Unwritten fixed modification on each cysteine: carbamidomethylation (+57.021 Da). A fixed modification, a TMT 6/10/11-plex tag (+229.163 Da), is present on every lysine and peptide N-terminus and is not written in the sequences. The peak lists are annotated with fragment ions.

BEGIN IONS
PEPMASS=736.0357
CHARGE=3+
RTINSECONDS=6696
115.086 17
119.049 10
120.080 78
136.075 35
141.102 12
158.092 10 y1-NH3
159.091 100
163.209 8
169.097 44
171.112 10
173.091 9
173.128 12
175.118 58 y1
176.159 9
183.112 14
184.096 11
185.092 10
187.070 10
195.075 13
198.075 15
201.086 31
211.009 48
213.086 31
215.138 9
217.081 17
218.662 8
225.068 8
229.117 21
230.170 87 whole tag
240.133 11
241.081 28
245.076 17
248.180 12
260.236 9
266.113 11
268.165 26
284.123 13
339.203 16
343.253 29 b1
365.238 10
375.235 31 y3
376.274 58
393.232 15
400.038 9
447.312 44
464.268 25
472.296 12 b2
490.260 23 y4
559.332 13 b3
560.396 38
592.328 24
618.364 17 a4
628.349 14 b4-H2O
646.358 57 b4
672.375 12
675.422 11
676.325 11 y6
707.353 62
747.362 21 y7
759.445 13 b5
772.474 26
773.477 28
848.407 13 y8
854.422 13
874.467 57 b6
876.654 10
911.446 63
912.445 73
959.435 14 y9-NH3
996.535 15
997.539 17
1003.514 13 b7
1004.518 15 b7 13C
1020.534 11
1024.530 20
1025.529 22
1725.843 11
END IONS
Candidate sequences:
#1 IESSIDEQVQTAADDSLR [0.90]
Modified residues: only the fixed ones; Formula: C88[13C]4H153N24[15N]O37; Calculated monoisotopic mass: 2205.0964 Da; Error: -5.0 ppm; Backbone bonds with an ion: 13 of 17; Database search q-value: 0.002; Source protein: Centrosome-associated protein 350 (CEP350, Q5VT06); Residues: 1569-1586; Protein's organism: Homo sapiens; Measured neutral mass: 2205.085 Da

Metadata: This sample is of Homo sapiens origin. Proteins were subjected to digestion with trypsin. Acquisition instrument: Q Exactive.